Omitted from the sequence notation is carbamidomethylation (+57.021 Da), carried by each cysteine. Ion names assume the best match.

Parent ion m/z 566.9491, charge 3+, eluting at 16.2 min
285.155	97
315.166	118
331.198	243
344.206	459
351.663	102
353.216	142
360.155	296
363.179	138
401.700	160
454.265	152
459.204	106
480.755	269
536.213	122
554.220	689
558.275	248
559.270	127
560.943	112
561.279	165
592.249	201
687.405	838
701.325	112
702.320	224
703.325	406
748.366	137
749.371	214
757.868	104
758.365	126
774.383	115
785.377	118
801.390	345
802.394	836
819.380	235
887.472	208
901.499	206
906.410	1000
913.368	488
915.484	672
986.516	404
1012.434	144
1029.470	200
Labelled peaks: 344.206 is y6^2; 360.155 is PFD internal; 454.265 is VPEK internal; 536.213 is b5-H2O; 554.220 is b5; 560.943 is parent-H2O^3; 561.279 is parent-NH3^3; 687.405 is y6; 901.499 is y8; 913.368 is b8; 1012.434 is b9
Call: HTGEEPFDVPEKVSK
Confidence in the match: 90%
PTMs: none; Formula: C75H115N19O26; Theoretical neutral mass: 1697.8261 Da; Explained intensity: 33%; Bond coverage: 4 of 14; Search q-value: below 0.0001; Source protein: Dipeptidyl-peptidase (MXAN_2498, Q1D9F6); Residues: 604-618; Organism: Myxococcus xanthus; Precursor neutral mass: 1697.825 Da

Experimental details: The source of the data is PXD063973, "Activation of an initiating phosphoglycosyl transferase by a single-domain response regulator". The sample derives from Myxococcus xanthus DK 1622. Cells grown exponentially in 1% CTT broth; whole-cell SLS lysis, trypsin digest and DIA, or biotin labelling, streptavidin pull-down and on-bead digest with DDA; nanoLC C18, Orbitrap Exploris 480, HCD. Recorded for this sample: strain: DK1622 background; material: cells. Enzymatic digestion was performed using trypsin. Data were collected with HCD fragmentation on Orbitrap Exploris 480.